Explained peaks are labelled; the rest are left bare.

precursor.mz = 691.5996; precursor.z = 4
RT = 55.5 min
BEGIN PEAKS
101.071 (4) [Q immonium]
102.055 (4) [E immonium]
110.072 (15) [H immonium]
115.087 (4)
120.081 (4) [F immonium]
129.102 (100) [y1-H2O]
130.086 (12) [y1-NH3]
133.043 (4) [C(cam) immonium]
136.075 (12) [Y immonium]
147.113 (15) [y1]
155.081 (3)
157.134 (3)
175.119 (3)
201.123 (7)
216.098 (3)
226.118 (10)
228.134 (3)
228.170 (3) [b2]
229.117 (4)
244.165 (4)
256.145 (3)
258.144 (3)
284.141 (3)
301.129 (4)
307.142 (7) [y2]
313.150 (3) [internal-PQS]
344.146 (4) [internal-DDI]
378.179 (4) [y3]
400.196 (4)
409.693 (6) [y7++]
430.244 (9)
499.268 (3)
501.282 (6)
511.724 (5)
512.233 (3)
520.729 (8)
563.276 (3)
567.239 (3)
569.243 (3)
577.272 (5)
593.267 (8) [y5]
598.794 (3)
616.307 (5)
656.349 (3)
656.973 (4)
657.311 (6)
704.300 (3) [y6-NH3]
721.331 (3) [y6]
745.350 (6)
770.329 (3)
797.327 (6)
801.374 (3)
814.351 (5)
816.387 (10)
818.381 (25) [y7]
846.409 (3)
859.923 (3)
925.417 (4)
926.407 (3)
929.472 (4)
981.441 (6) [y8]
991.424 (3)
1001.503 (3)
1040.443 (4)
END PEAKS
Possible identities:
- VKDDIESLHDKFKVQYPQSQAC(cam)K	very likely
Modified residues: carbamidomethylation on C22
Formula: C121H191N33O39S
Calculated monoisotopic mass: 2762.3698 Da
Precursor mass error: -0.2 ppm
Precursor neutral mass: 2762.369 Da
Order taken from the database: V1-K2, D3-Q15, S19-Q20

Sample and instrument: Sample: Homo sapiens. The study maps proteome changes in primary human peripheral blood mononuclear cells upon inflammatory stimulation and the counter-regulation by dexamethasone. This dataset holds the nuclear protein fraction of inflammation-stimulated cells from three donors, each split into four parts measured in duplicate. Experimental condition: material: peripheral blood mononuclear cells; treatment: inflammatory stimulation; extract: nuclear proteins; method: Q Exactive LC-MS/MS. The peptides result from digestion with trypsin. Fragmented using HCD.